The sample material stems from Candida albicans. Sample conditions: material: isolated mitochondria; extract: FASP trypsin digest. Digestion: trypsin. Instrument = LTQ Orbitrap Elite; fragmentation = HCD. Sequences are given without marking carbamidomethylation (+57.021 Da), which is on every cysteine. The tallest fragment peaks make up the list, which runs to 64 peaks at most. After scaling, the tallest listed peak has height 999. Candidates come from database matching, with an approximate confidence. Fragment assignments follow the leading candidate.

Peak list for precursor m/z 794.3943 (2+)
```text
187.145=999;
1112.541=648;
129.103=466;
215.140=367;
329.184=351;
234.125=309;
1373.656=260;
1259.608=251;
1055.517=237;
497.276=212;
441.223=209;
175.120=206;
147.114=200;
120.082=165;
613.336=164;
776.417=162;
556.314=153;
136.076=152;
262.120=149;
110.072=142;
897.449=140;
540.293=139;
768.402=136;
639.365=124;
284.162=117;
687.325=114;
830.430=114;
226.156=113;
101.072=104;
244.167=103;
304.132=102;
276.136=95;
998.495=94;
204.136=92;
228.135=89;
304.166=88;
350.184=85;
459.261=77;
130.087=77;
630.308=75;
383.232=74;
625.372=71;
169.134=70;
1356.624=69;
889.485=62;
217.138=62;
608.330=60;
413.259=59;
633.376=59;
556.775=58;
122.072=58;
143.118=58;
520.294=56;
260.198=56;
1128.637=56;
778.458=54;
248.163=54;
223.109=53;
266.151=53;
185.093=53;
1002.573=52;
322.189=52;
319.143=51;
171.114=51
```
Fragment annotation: 175.120 y1 +R, 304.166 y2 +E, 441.223 y3 +H, 540.293 y4 +V, 639.365 y5 +V, 768.402 y6 +E, 897.449 y7 +E, 998.495 y8 +T, 1055.517 y9 +G, 1112.541 y10 +G, 556.775 y10 2+, 1259.608 y11 +F, 630.308 y11 2+, 1373.656 y12 +N, 687.325 y12 2+, 215.140 b2 +TI, 329.184 b3 +N, 1356.624 y12-NH3, 187.145 a2, 228.135 int IN, 234.125 int NF-CO, 262.120 int NF, 319.143 int NFG, 110.072 imm. H, 120.082 imm. F
Candidates, best first:
* TINFGGTEEVVHER | almost certain, 99%
Modified residues: none | Molecular formula: C68H106N20O24 | Calculated mass: 1586.7689 Da | Intensity explained: 59% | Bond coverage: 12 of 13 | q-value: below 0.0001 | Species: Candida albicans | Neutral mass: 1586.774 Da | Order not shown by the fragments: T1-I2
Another precursor seems to contribute: KPTSGILLYGPPGTGK/2 at m/z 793.46, with 147.114 y1, 204.136 y2, 226.156 b2, 459.261 y5, 556.314 y6, 613.336 y7, 889.485 y9, 1002.573 y10